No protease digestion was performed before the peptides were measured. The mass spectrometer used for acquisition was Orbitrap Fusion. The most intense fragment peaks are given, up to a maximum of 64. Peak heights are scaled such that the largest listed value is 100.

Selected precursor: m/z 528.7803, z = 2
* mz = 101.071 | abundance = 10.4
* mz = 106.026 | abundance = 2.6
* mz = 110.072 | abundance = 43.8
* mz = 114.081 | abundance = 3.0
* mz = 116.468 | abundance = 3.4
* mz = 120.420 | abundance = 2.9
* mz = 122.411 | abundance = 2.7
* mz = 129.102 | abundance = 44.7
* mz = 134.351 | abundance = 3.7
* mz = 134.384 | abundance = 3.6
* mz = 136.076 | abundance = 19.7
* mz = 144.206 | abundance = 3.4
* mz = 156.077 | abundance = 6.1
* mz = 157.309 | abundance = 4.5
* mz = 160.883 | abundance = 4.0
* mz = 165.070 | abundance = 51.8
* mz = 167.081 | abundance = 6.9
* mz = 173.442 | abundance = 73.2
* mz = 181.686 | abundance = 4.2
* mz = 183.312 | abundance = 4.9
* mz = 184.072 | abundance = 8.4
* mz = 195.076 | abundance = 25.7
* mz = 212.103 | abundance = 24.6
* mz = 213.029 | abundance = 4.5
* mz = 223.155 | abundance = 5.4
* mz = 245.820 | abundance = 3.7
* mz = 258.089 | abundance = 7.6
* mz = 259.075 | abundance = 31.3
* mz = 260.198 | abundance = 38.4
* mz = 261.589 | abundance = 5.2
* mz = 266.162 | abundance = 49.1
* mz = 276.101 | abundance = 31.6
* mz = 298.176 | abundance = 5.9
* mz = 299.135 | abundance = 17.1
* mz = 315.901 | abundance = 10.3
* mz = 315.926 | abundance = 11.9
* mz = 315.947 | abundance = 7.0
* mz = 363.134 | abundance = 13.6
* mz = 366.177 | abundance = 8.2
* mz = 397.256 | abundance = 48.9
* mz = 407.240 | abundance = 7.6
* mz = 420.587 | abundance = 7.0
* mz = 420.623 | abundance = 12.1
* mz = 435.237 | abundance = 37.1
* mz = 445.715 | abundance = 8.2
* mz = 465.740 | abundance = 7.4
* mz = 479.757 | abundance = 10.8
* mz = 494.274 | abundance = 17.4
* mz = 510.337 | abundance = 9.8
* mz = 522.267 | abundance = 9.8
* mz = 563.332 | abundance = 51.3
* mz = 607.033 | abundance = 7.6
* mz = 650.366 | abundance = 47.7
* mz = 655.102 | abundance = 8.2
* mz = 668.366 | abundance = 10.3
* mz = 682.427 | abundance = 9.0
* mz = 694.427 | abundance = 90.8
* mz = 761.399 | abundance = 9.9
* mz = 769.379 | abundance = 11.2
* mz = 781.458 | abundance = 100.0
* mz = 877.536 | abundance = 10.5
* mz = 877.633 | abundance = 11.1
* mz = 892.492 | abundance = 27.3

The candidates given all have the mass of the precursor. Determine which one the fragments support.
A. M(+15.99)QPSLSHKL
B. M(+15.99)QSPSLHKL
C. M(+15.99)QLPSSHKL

(B)

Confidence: 0.99
Peak assignments: 260.20 is y2 +KL | 397.26 is y3 +H | 510.34 is y4 +L | 694.43 is y6 +PS | 781.46 is y7 +S | 276.10 is b2 +M(+15.99)Q | 363.13 is b3 +S | 892.49 is y8-NH3 | 212.10 is b2-CH4SO | 258.09 is b2-H2O | 259.08 is b2-NH3 | 299.14 is b3-CH4SO | 298.18 is internal-PSL | 435.24 is internal-PSLH | 563.33 is internal-PSLHK | 101.07 is immonium Q | 110.07 is immonium H